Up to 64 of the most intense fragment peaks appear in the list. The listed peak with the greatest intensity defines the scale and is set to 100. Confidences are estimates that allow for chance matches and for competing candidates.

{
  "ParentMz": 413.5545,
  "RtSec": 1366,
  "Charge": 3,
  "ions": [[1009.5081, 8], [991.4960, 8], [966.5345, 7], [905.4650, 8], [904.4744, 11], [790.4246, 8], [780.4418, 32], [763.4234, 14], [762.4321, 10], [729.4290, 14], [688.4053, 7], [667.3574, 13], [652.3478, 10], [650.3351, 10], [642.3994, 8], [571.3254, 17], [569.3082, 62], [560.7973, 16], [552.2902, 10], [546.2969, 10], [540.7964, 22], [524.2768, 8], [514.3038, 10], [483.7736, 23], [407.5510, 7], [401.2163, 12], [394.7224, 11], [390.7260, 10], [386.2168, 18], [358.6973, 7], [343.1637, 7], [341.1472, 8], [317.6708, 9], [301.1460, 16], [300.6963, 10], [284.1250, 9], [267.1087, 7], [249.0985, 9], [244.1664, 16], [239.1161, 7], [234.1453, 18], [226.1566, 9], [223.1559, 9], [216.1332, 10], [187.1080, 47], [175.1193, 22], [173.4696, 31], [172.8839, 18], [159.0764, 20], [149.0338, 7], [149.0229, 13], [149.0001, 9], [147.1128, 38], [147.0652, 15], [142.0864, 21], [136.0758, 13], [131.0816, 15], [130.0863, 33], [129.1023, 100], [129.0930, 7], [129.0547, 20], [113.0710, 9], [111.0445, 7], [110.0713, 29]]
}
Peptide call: TGNK[Carboxymethyl]IRYNSK 75%
Measured neutral mass: 1237.642 Da
Marked peaks:
147.1128	y1
234.1453	y2
667.3574	y5
780.4418	y6
390.7260	y6(2+)
966.5345	y7
483.7736	y7(2+)
540.7964	y8(2+)
569.3082	y9(2+)
159.0764	b2
129.1023	y1-18
130.0863	y1-17
216.1332	y2-18
650.3351	y5-17
762.4321	y6-18
763.4234	y6-17
560.7973	y9-17(2+)
131.0816	a2
407.5510	precursor-18(3+)
136.0758	Imm-Y

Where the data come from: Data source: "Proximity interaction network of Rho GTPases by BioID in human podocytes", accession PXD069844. Species of origin: Homo sapiens. Doxycycline-induced BirA-Rho GTPase, 50 uM biotin 16 h, RIPA lysis, streptavidin pulldown, gel stacking band, trypsin digestion, nanoLC 3 h gradient, Orbitrap Fusion HCD, Mascot search. Sample conditions: material: immortalized podocytes, streptavidin pulldown; treatment: BioID bait Rac1; genotype: nucleotide-free mutant. Protease: trypsin. Instrument used: Orbitrap Fusion.